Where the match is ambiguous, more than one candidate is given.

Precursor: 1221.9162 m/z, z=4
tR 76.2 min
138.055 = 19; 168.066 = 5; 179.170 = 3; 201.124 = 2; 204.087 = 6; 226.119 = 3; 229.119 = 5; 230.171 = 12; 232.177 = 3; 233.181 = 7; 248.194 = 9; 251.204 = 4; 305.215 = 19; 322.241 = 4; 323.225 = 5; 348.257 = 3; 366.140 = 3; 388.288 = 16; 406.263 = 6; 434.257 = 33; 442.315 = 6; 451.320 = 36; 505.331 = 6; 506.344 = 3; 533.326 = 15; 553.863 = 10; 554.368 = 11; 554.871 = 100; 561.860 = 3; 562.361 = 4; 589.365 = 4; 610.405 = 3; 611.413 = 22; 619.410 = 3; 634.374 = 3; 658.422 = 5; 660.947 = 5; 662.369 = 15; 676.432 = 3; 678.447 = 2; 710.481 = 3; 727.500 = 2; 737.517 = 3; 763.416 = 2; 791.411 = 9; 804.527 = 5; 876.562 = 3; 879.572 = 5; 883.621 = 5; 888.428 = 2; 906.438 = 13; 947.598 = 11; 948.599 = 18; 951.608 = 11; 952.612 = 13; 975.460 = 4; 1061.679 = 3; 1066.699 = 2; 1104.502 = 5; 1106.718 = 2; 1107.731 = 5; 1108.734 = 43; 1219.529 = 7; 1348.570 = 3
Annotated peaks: 305.215 is whole tag, 442.315 is y2++, 451.320 is y1, 506.344 is y3++, 554.871 is y4++, 634.374 is b3, 658.422 is internal PQK(tmtpro), 883.621 is y2, 1108.734 is y4
Top candidate: (tmtpro)-LTDPGLSSLSALSSQVANLPNTVQHM(ox)LLSDALT(ph)PQK(tmtpro)K(tmtpro) at M+1, probability 15%; alternatively (tmtpro)-LTDP(ox)GLSSLSALSSQVANLPNTVQHMLLS(ph)DALTPQK(tmtpro)K(tmtpro) at M+1, probability 10%; alternatively (tmtpro)-LTDPGLS(ph)SLSALSSQVANLPNTVQHM(ox)LLSDALTPQK(tmtpro)K(tmtpro) at M+1, probability 5%; alternatively (tmtpro)-LTDPGLSSLSALSSQVANLPNTVQHM(ox)LLS(ph)DALTPQK(tmtpro)K(tmtpro) at M+1, probability 5%; alternatively none of these, probability 65%
Observed mass: 4883.636 Da (M+1 peak)

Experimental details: Taxon: Mus musculus. Recorded for this sample: run type: fraction series; material: leukemia cells from xenograft; health: CRLF2-rearranged Ph-like B-cell acute lymphoblastic leukemia; treatment: ruxolitinib in vivo; extract: TiO2 phosphopeptide enrichment; mixed channels: ruxolitinib 0, 3, 7, 28, 56 days in two xenograft models; fraction: 18. The sample was digested using trypsin. MS2 spectra: HCD, acquired on Q Exactive HF.